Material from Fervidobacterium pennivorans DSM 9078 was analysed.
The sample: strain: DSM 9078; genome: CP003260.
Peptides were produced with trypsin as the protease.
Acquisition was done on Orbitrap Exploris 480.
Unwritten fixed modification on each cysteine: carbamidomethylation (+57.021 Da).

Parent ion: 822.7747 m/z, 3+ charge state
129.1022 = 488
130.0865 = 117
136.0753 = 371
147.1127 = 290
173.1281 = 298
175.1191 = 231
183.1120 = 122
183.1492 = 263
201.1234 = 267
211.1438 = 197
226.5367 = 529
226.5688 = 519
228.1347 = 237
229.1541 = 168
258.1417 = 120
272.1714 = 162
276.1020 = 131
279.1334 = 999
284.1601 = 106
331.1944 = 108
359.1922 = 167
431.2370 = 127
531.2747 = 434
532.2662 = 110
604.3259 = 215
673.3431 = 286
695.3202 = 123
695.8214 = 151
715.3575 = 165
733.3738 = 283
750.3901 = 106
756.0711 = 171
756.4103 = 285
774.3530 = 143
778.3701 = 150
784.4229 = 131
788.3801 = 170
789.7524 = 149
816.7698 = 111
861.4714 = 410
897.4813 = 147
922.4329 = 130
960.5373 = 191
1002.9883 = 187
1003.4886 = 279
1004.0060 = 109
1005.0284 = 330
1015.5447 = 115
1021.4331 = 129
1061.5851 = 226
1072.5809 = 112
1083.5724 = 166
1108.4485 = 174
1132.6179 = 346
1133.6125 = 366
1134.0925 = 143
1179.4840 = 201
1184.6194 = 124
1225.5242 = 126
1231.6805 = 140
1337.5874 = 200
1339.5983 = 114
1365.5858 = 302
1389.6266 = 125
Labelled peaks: y1 (147.1127), y6 (604.3259), y7 (733.3738), y8 (861.4714), y8^2 (431.2370), y9 (960.5373), y10 (1061.5851), y11 (1132.6179), y12 (1231.6805), y17^2 (897.4813), y19^2 (1005.0284), y22^2 (1133.6125), y22^3 (756.0711), y23^3 (789.7524), b2 (201.1234), b4 (359.1922), b7 (673.3431), b10 (1015.5447), y1-H2O (129.1022), y1-NH3 (130.0865), y5-H2O^2 (258.1417), y7-H2O (715.3575), b2-H2O (183.1120), b3-H2O (284.1601), b8-NH3 (784.4229), a2 (173.1281), a4 (331.1944), precursor-H2O^3 (816.7698), Imm-Y (136.0753), y22^3 13C (756.4103)
Top candidate: VTTGVSQKVDGYVATVKEAGESLK
Estimated probability: 99%
Monoisotopic mass: 2465.3013 Da
Explained intensity: 47%
Source protein: Methyl-accepting chemotaxis protein (Ferpe_0367, H9UAG4)
Protein positions: 551-574
Order not shown by the fragments: T3-G4, S6-Q7, K8-D10, G11-Y12, A19-L23